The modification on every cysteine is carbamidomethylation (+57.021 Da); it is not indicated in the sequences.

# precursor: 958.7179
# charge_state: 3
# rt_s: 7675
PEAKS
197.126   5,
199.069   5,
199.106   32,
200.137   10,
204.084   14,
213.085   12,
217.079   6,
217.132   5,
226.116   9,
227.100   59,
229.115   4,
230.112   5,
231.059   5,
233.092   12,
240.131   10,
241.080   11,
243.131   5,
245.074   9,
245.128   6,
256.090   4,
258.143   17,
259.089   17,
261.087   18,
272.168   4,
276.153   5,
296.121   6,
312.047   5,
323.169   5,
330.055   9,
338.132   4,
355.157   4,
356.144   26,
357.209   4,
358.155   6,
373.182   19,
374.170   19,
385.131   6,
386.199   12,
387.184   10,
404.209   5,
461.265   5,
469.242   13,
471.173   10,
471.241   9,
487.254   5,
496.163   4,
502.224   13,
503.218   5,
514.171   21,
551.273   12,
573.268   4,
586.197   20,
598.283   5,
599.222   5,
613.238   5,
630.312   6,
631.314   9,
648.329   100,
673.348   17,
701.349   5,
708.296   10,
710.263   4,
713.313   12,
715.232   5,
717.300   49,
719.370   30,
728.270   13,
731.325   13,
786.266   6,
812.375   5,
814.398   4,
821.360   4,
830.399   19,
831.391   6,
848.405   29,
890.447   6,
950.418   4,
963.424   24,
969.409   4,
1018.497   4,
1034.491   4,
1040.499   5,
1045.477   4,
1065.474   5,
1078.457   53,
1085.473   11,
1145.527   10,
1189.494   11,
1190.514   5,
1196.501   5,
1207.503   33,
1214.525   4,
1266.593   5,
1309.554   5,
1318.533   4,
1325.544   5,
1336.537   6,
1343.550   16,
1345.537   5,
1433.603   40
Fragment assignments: 276.153 y(2), 404.209 y(3), 551.273 y(4), 648.329 y(5), 719.370 y(6), 848.405 y(7), 963.424 y(8), 1078.457 y(9), 1207.503 y(10), 1336.537 y(11), 1433.603 y(12), 717.300 y(12)^2, 261.087 b(2), 374.170 b(3), 487.254 b(4), 731.325 b(6), 830.399 b(7), 258.143 y(2)-18, 386.199 y(3)-18, 387.184 y(3)-17, 630.312 y(5)-18, 701.349 y(6)-18, 831.391 y(7)-17, 1189.494 y(10)-18, 1318.533 y(11)-18, 708.296 y(12)-18^2, 469.242 b(4)-18, 598.283 b(5)-18, 713.313 b(6)-18, 812.375 b(7)-18, 1085.473 b(10)-98, 1214.525 b(11)-98, 1343.550 b(12)-98, 233.092 a(2), 199.106 int. EP-28, 217.079 int. ED-28, 227.100 int. EP, 231.059 int. DD, 241.080 int. EE-18, 243.131 int. LE, 245.074 int. ED, 245.128 int. ML, 259.089 int. EE, 338.132 int. EEP-18, 356.144 int. EEP, 358.155 int. LED, 373.182 int. PFQ, 471.241 int. LLED, 502.224 int. PFQE, 586.197 int. PEEDD, 715.232 int. PEEDDE
Interpretation: EMLLEDVGS(ph)EEEPEEDDEAPFQEK
Confidence: high, 99%
Modified residues: phosphorylation on S9
Chemical formula: C117H177N26O54PS
Precursor mass error: -1.5 ppm
Share of listed intensity explained: 73%
Taxon: Rattus norvegicus

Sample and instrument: The study's record names Macaca mulatta and Rattus norvegicus. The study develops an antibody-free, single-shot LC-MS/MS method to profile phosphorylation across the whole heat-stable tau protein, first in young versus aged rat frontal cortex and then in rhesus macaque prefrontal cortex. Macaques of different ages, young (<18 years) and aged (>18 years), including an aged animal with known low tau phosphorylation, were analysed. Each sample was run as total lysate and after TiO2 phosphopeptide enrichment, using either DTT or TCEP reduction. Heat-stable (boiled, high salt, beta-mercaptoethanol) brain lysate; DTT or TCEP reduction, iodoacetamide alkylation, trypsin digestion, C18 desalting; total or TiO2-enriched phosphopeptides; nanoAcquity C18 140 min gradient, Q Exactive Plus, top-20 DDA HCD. Proteins were digested with trypsin.